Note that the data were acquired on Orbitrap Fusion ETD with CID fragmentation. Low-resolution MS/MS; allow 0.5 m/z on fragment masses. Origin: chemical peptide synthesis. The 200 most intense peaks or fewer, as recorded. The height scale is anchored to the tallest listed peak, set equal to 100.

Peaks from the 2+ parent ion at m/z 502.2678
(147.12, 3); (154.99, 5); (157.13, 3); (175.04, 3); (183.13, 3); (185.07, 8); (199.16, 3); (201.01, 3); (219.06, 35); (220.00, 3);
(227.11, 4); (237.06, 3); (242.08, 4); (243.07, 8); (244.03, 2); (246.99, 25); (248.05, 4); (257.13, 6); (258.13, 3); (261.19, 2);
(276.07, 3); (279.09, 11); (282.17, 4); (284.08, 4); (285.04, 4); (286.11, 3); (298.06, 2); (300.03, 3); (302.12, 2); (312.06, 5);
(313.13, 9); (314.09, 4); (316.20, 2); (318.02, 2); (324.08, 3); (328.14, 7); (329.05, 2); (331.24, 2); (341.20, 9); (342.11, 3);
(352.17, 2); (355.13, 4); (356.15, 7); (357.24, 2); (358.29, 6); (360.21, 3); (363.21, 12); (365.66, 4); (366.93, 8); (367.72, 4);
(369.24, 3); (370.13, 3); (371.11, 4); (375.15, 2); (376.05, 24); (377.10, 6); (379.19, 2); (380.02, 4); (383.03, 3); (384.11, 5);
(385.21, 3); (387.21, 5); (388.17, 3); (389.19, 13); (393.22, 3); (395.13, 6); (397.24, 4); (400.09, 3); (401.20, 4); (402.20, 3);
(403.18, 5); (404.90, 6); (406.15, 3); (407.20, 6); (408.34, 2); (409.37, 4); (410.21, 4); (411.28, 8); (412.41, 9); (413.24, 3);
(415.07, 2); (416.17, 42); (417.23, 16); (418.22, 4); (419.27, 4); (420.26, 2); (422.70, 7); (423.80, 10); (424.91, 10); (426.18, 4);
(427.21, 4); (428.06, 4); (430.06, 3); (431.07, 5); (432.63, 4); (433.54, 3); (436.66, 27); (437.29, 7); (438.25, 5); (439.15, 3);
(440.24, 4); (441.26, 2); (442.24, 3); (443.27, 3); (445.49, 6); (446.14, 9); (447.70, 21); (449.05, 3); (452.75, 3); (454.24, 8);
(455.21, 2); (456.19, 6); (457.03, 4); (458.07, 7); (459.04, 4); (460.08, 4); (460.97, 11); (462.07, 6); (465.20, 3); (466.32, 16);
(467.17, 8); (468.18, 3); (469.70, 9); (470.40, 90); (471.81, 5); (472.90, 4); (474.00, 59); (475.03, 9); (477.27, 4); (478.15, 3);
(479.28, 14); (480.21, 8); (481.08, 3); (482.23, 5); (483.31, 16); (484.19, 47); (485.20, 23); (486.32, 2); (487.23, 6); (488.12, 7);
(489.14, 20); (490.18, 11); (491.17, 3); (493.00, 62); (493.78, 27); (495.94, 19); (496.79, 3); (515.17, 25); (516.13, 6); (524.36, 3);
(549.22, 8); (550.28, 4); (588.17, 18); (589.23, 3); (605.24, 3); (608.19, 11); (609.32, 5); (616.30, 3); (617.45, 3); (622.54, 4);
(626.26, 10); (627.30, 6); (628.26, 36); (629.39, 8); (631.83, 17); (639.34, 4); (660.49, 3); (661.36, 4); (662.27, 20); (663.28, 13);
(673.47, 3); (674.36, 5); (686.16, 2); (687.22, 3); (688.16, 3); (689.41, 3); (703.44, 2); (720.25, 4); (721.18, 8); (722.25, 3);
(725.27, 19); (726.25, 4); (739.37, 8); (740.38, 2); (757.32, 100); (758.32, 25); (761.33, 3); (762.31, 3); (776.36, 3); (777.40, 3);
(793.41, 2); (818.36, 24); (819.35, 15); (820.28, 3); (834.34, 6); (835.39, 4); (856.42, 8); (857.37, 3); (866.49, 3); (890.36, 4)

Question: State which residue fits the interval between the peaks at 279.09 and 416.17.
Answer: The interval measures 137.08 and matches histidine (H), residue mass 137.06.

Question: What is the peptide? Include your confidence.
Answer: M[Oxidation]VELVHFL
Certainty: 99%

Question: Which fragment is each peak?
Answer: [(757.32, "y6"), (493.00, "precursor-H2O++"), (416.17, "y3"), (628.26, "y5"), (219.06, "a2"), (758.32, "y6 isotope"), (246.99, "b2"), (515.17, "y4"), (376.05, "b3"), (489.14, "b4"), (725.27, "b6"), (588.17, "b5"), (417.23, "y3 isotope"), (279.09, "y2"), (629.39, "y5 isotope"), (856.42, "y7"), (377.10, "b3 isotope"), (516.13, "y4 isotope"), (726.25, "b6 isotope"), (857.37, "y7 isotope"), (589.23, "b5 isotope")]

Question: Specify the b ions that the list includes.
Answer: b2, b3, b4, b5 and b6.

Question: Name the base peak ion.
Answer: m/z 757.32 is identified as y6, representing the last 6 residues (ELVHFL), charge 1+.

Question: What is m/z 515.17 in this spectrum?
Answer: Assignment for m/z 515.17: y4, i.e. the last 4 residues (VHFL), charge 1+.